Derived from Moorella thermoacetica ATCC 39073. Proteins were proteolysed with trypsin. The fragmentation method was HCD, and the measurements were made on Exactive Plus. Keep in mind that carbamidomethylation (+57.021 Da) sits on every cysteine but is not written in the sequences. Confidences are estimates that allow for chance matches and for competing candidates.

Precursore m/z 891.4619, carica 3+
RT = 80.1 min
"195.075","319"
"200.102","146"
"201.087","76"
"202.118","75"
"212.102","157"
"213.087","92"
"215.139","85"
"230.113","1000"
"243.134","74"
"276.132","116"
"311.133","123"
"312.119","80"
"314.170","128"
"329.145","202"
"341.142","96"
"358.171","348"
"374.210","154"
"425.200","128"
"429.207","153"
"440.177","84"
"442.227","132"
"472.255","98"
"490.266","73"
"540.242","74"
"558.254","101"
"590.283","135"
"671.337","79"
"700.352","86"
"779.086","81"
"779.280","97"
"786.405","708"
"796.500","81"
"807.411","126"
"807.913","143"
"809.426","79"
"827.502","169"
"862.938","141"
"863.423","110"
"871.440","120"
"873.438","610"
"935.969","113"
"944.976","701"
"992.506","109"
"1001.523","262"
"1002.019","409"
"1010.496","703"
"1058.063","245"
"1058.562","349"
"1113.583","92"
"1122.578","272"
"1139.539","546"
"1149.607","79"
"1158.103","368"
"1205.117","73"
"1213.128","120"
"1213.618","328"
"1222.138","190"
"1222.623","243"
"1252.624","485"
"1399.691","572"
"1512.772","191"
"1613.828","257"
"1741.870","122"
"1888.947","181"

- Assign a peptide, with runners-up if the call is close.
  1. TQQAELIFQTLFLEHSPVSEAQR (confident)

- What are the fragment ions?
  int QA = 200.102 | int AE = 201.087 | a(2) = 202.118 | b(2)-H2O = 212.102 | b(2)-NH3 = 213.087 | int TL = 215.139 | b(2) = 230.113 | int EL = 243.134 | int FQ = 276.132 | int QAE-H2O = 311.133 | int AEL = 314.170 | int QAE = 329.145 | b(3)-NH3 = 341.142 | b(3) = 358.171 | y(3) = 374.210 | b(4) = 429.207 | int QAEL = 442.227 | int IFQT = 490.266 | b(5)-H2O = 540.242 | b(5) = 558.254 | y(5) = 590.283 | b(6) = 671.337 | y(12)(2+) = 700.352 | y(7) = 786.405 | y(14)(2+) = 807.411 | y(14)(2+) 13C = 807.913 | y(15)-NH3(2+) = 862.938 | y(15)(2+) = 871.440 | y(8) = 873.438 | y(16)-H2O(2+) = 935.969 | y(16)(2+) = 944.976 | b(17)(2+) = 992.506 | y(17)(2+) = 1001.523 | y(17)(2+) 13C = 1002.019 | y(9) = 1010.496 | y(18)(2+) = 1058.063 | y(18)(2+) 13C = 1058.562 | y(19)-H2O(2+) = 1113.583 | y(19)(2+) = 1122.578 | y(10) = 1139.539 | y(20)(2+) = 1158.103 | y(21)-H2O(2+) = 1213.128 | y(21)-NH3(2+) = 1213.618 | y(21)(2+) = 1222.138 | y(11) = 1252.624 | y(12) = 1399.691 | y(13) = 1512.772 | y(14) = 1613.828 | y(15) = 1741.870 | y(16) = 1888.947

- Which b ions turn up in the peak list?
  b2, b3, b4, b5, b6 and b17.

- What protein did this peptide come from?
  Glucuronate isomerase (Moth_0427, Q2RLD1), residues 72 to 94 (other genes whose proteins hold it: 1).

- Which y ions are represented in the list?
  y3, y5, y7, y8, y9, y10, y11, y12, y13, y14, y15, y16, y17, y18, y19, y20 and y21.

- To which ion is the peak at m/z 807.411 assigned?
  m/z: 807.411 | Ion: y(14)(2+) | Description: the last 14 residues (TLFLEHSPVSEAQR), charge 2+